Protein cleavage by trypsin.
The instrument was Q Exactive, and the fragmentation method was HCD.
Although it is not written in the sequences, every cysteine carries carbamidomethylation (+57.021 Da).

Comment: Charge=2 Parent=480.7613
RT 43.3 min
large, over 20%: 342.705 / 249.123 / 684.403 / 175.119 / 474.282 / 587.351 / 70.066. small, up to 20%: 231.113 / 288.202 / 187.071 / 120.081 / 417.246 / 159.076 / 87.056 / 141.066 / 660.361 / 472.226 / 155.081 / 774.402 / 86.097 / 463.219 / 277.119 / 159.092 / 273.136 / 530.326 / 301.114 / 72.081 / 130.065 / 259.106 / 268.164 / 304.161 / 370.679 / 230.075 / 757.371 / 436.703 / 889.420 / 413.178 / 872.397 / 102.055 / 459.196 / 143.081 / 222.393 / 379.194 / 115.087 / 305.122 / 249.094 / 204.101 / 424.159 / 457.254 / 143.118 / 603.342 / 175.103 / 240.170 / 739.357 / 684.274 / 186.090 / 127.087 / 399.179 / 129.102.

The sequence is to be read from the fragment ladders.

Given a precursor m/z of 480.7613 and a charge of 2+, the neutral mass equals 959.508 Da.

y ladder, starting at 19.018 for water plus a proton, read from the C-terminus:
y1 175.119: +156.101 = R
y2 304.161: +129.042 = E
y3 417.246: +113.085 = L/I
y4 530.326: +113.080 = L/I
y5 587.351: +57.025 = G
y6 684.403: +97.052 = P
End of the y ladder to MH+: 276.11 = tentatively E + F, order unknown

What the steps support is [276.11]PGLLER; they leave the rest open. L is written for L/I.

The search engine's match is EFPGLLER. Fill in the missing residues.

276.11 = EF (calculated 276.111)
Peptide mass: 959.508 Da (calculated).

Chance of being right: 0.99
Annotation:
P immonium	70.066
L/I immonium	86.097
a1	102.055
F immonium	120.081
PG-CO internal	127.087
PG internal	155.081
y1	175.119
a2	249.123
b2-H2O	259.106
PGL internal	268.164
b2	277.119
y2	304.161
y6²⁺	342.705
b4-H2O	413.178
y3	417.246
y4	530.326
y5	587.351
y6	684.403
Likely interfering peptide: ADNWWLR, 2+, precursor 480.74. Ions: b2 187.071, y2 288.202, b3 301.114, y3 474.282, y4 660.361, y5 774.402